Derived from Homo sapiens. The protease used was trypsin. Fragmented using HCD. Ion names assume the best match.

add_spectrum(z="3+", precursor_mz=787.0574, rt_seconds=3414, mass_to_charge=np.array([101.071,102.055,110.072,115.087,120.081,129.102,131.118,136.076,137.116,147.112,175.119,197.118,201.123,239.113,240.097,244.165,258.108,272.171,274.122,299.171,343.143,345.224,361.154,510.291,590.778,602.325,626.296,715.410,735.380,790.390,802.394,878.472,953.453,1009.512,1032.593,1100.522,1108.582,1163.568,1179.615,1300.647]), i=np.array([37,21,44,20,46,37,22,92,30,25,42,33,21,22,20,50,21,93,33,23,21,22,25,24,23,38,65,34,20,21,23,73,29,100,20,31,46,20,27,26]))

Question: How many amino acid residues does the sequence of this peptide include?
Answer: Residues: 20.

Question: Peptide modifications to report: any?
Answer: No, none.

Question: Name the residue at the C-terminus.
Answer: The residue is arginine (R).

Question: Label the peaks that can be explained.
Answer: y1+ 175.119, y3+ 345.224, y5+ 602.325, y6+ 715.410, y7+ 878.472, y8+ 1009.512, y9+ 1108.582, y10+ 1179.615, b2+ 239.113, b7+ 802.394, b10++ 590.778, b11++ 626.296, internal QE-H2O 240.097, internal QE 258.108, internal QAV 299.171, immonium Q 101.071, immonium E 102.055, immonium H 110.072, immonium Y 136.076

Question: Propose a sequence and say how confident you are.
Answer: THHALQNYSQAVMYLQEGLR
Conf.: firm, 99%

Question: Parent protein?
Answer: Tetratricopeptide repeat protein 28 (TTC28, Q96AY4), residues 1086 to 1105.

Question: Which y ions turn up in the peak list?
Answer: y1, y3, y5, y6, y7, y8, y9 and y10.